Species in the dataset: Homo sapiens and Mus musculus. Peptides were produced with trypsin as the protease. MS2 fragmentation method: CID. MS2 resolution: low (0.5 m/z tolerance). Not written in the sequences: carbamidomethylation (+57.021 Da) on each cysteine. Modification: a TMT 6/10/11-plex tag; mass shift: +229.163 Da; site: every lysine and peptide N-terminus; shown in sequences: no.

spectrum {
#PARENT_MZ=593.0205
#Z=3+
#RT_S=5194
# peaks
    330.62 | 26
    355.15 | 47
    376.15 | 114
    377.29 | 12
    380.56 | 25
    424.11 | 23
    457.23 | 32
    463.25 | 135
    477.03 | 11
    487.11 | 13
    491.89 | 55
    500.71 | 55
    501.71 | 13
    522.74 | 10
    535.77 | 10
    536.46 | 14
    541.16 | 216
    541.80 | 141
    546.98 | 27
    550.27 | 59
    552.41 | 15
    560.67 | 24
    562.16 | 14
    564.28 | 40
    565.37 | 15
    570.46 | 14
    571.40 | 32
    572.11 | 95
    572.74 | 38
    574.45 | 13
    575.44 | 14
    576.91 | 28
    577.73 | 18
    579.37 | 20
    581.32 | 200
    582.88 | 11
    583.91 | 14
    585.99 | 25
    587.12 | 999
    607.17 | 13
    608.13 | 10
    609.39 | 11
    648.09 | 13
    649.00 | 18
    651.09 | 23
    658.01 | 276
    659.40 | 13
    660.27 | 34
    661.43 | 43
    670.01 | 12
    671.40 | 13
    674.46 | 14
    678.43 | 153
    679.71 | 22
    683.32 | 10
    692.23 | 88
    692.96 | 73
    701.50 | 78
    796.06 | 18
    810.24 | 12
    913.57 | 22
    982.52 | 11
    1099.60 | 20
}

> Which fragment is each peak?
376.15 -> y1+ +K; 463.25 -> y2+ +S; 564.28 -> y3+ +T; 678.43 -> y4+ +N; 913.57 -> b6+; 457.23 -> b6++; 500.71 -> b7++ +S; 550.27 -> b8++ +V; 658.01 -> b10++ +NT; 660.27 -> y4-H2O+; 491.89 -> b7-H2O++; 692.23 -> b11-H2O++; 541.16 -> b3-NH3+ or b8-H2O++; 587.12 -> precursor-H2O+++; 377.29 -> y1+ isotope; 565.37 -> y3+ isotope

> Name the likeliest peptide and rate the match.
QISILESVNTSK (0.99)

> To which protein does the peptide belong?
E3 UFM1-protein ligase 1 (Ufl1, Q8CCJ3, Mus musculus), residues 403 to 414.

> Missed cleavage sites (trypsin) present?
Zero.

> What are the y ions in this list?
y1, y2, y3 and y4.